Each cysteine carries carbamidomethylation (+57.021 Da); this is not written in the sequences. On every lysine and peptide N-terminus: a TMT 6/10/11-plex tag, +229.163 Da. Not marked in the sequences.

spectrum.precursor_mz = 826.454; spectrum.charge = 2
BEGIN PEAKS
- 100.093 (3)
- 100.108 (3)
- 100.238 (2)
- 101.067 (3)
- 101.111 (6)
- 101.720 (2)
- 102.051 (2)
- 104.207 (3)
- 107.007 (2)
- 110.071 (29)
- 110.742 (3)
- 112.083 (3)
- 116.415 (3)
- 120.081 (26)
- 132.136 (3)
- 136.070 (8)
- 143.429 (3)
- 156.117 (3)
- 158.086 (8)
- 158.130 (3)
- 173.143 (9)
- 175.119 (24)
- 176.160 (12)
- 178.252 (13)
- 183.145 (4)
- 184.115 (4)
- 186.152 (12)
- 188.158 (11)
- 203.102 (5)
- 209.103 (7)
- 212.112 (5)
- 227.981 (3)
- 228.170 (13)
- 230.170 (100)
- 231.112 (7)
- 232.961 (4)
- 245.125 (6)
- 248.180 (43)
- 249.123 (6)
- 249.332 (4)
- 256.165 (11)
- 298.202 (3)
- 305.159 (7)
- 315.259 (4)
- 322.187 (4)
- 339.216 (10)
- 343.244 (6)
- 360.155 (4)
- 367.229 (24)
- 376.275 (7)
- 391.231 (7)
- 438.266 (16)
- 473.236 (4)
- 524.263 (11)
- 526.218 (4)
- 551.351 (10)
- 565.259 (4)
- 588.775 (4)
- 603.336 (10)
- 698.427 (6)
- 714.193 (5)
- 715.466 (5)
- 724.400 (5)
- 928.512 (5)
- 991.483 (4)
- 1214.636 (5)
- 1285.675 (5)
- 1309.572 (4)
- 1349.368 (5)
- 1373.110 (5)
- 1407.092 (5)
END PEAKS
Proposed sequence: HAIFTEITTFSR [confident, 99%]
Formula: C73[13C]4H119N18[15N]O21 | Intensity explained: 42% | Bonds covered: 6 of 11 | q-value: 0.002 | Source protein: E3 ubiquitin-protein ligase RNF213 (RNF213, Q63HN8) | Measured neutral mass: 1650.893 Da
Assignments: 110.07 -> imm. H, 120.08 -> imm. F, 175.12 -> y1+, 230.17 -> cleaved tag, 245.13 -> y2-NH3+, 367.23 -> b1+, 438.27 -> b2+, 551.35 -> b3+, 698.43 -> b4+, 724.40 -> y6+, 928.51 -> b6+, 1214.64 -> y10+, 1285.68 -> y11+

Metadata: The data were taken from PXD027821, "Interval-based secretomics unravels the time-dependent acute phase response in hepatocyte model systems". The sample material stems from Homo sapiens. Sample details: material: secretome (cell culture supernatant). The proteins were cleaved with trypsin. Source instrument: Q Exactive.